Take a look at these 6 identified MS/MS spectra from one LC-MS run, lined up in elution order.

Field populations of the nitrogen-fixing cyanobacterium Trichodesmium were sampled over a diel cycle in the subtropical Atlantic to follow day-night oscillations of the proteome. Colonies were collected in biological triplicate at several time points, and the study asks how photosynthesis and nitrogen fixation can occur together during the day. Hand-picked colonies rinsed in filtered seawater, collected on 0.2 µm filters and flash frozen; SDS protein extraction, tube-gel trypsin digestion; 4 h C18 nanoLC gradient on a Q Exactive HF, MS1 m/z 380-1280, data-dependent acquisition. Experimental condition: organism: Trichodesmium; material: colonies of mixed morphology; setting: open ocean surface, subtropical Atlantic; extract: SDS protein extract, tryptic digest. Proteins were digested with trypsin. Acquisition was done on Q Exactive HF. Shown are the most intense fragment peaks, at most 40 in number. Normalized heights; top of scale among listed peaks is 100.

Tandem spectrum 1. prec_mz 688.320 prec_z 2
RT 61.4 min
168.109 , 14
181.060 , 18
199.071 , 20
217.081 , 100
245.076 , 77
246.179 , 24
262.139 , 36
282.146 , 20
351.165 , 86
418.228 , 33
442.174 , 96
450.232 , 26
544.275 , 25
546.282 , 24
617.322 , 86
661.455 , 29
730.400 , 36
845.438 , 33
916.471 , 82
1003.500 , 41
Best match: DEQSADIAQGVDK (99%)
Monoisotopic mass: 1374.6263 Da
Bonds covered: 9 of 12
Cleavage: one end was not made by the enzyme
Fragment ions:
168.109 , 14 "?"
181.060 , 18 "?"
199.071 , 20 "?"
217.081 , 100 "a2"
245.076 , 77 "b2"
246.179 , 24 "?"
262.139 , 36 "y2"
282.146 , 20 "?"
351.165 , 86 "?"
418.228 , 33 "y4"
442.174 , 96 "?"
450.232 , 26 "?"
544.275 , 25 "?"
546.282 , 24 "y5"
617.322 , 86 "y6"
661.455 , 29 "?"
730.400 , 36 "y7"
845.438 , 33 "y8"
916.471 , 82 "y9"
1003.500 , 41 "y10"

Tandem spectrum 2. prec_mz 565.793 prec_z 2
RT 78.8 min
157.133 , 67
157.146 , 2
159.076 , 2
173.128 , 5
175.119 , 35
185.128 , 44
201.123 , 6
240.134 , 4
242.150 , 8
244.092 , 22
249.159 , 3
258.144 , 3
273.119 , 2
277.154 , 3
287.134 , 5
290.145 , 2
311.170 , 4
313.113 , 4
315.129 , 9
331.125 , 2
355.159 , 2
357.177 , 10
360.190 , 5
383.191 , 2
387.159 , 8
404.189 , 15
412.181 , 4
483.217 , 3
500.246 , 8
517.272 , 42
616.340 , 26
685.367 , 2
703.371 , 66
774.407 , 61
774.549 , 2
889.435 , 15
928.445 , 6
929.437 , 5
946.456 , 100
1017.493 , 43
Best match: LAGDASVLNDR (99%)
Monoisotopic mass: 1129.5728 Da
Bonds covered: 10 of 10
Cleavage: one end was not made by the enzyme
Fragment ions:
157.133 , 67 "a2"
157.146 , 2 "?"
159.076 , 2 "internal-AS"
173.128 , 5 "?"
175.119 , 35 "y1"
185.128 , 44 "b2"
201.123 , 6 "?"
240.134 , 4 "internal-ASV-H2O"
242.150 , 8 "b3"
244.092 , 22 "internal-AGD"
249.159 , 3 "?"
258.144 , 3 "internal-ASV"
273.119 , 2 "y2-NH3"
277.154 , 3 "?"
287.134 , 5 "?"
290.145 , 2 "y2"
311.170 , 4 "?"
313.113 , 4 "?"
315.129 , 9 "internal-AGDA"
331.125 , 2 "internal-GDAS"
355.159 , 2 "?"
357.177 , 10 "b4"
360.190 , 5 "?"
383.191 , 2 "?"
387.159 , 8 "y3-NH3"
404.189 , 15 "y3"
412.181 , 4 "?"
483.217 , 3 "?"
500.246 , 8 "y4-NH3"
517.272 , 42 "y4"
616.340 , 26 "y5"
685.367 , 2 "y6-H2O"
703.371 , 66 "y6"
774.407 , 61 "y7"
774.549 , 2 "?"
889.435 , 15 "y8"
928.445 , 6 "y9-H2O"
929.437 , 5 "y9-NH3"
946.456 , 100 "y9"
1017.493 , 43 "y10"

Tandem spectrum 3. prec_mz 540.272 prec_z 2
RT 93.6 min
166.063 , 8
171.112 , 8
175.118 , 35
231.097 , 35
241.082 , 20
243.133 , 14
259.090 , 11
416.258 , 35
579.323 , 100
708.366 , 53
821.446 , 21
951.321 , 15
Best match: EELEYQLR (98%)
Monoisotopic mass: 1078.5295 Da
Bonds covered: 5 of 7
Fragment ions:
166.063 , 8 "?"
171.112 , 8 "?"
175.118 , 35 "y1"
231.097 , 35 "a2"
241.082 , 20 "b2-H2O"
243.133 , 14 "internal-EL"
259.090 , 11 "b2"
416.258 , 35 "y3"
579.323 , 100 "y4"
708.366 , 53 "y5"
821.446 , 21 "y6"
951.321 , 15 "?"

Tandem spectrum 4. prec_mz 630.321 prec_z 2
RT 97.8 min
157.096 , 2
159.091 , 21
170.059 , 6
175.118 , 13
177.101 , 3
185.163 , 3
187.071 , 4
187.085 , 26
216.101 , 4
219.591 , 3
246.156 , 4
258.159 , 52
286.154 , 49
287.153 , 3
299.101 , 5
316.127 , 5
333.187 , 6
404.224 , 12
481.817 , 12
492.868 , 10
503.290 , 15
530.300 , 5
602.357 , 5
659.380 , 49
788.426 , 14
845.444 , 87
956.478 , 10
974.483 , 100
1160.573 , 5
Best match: VWEGEGVVASAR (99%)
Monoisotopic mass: 1258.6306 Da
Bonds covered: 11 of 11
Cleavage: one end was not made by the enzyme
Fragment ions:
157.096 , 2 "internal-GV"
159.091 , 21 "immonium W"
170.059 , 6 "?"
175.118 , 13 "y1"
177.101 , 3 "?"
185.163 , 3 "?"
187.071 , 4 "internal-EG"
187.085 , 26 "?"
216.101 , 4 "?"
219.591 , 3 "?"
246.156 , 4 "y2"
258.159 , 52 "a2"
286.154 , 49 "b2"
287.153 , 3 "?"
299.101 , 5 "?"
316.127 , 5 "internal-WE"
333.187 , 6 "y3"
404.224 , 12 "y4"
481.817 , 12 "?"
492.868 , 10 "?"
503.290 , 15 "y5"
530.300 , 5 "?"
602.357 , 5 "y6"
659.380 , 49 "y7"
788.426 , 14 "y8"
845.444 , 87 "y9"
956.478 , 10 "y10-H2O"
974.483 , 100 "y10"
1160.573 , 5 "y11"

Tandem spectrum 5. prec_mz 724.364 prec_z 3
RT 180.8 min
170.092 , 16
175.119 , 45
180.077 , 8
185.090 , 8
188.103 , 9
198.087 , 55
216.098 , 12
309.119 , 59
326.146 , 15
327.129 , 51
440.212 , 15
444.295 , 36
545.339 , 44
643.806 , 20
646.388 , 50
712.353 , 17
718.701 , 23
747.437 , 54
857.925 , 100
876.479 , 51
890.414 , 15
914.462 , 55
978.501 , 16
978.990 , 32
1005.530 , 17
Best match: QSQLSDLIGTTEETTTGIVR, carrying a sodium ion in place of a proton (+21.982 Da) at an undetermined site (90%)
Fragment ions:
170.092 , 16 "?"
175.119 , 45 "y1"
180.077 , 8 "?"
185.090 , 8 "?"
188.103 , 9 "a2"
198.087 , 55 "b2-H2O"
216.098 , 12 "b2"
309.119 , 59 "?"
326.146 , 15 "b3-H2O"
327.129 , 51 "b3-NH3"
440.212 , 15 "b4-NH3"
444.295 , 36 "y4"
545.339 , 44 "y5"
643.806 , 20 "y12²⁺"
646.388 , 50 "y6"
712.353 , 17 "?"
718.701 , 23 "?"
747.437 , 54 "y7"
857.925 , 100 "y16²⁺"
876.479 , 51 "y8"
890.414 , 15 "?"
914.462 , 55 "y17²⁺"
978.501 , 16 "y18²⁺"
978.990 , 32 "?"
1005.530 , 17 "?"

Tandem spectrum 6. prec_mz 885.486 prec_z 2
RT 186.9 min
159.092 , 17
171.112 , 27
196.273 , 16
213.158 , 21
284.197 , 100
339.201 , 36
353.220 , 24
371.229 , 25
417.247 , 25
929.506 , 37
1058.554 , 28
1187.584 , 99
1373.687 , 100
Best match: IGLISVEQ[Deamidated]AEQAIQAAK (85%)
Monoisotopic mass: 1768.9571 Da
Bonds covered: 7 of 16
Fragment ions:
159.092 , 17 "?"
171.112 , 27 "b2"
196.273 , 16 "?"
213.158 , 21 "?"
284.197 , 100 "b3"
339.201 , 36 "?"
353.220 , 24 "?"
371.229 , 25 "internal-GLIS"
417.247 , 25 "y4"
929.506 , 37 "y9"
1058.554 , 28 "y10"
1187.584 , 99 "y11"
1373.687 , 100 "y13"